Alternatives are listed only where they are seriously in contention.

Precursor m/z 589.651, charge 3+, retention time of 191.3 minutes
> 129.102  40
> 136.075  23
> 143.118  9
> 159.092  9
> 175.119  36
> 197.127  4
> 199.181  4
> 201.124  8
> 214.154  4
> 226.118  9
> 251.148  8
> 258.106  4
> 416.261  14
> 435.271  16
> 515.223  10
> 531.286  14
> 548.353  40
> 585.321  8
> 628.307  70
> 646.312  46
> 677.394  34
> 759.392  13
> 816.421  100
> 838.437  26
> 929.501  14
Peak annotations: 136.075 -> Imm-Y, 175.119 -> y1, 416.261 -> y3, 515.223 -> b4, 531.286 -> y4, 628.307 -> b5, 646.312 -> y5, 759.392 -> y6, 816.421 -> y7, 838.437 -> b7, 929.501 -> y8
Putative peptide: VHYDIPLIGIDDLQR
ID confidence: 99%
Chemical formula: C80H127N21O24
Calculated monoisotopic mass: 1765.9363 Da
Intensity explained: 65%
Bond coverage: 9 of 14
Measured neutral mass: 1765.931 Da

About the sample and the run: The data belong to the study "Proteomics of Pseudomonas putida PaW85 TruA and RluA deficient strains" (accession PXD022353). Species sampled: Pseudomonas putida KT2440. Recorded for this sample: strain: PaW85 (KT2440 isogenic); material: whole cells; genotype: truA deletion; medium: M9 glucose + casamino acids; time: mid-log phase. The proteins had been digested by trypsin. What were the spectra measured on? LTQ Orbitrap XL.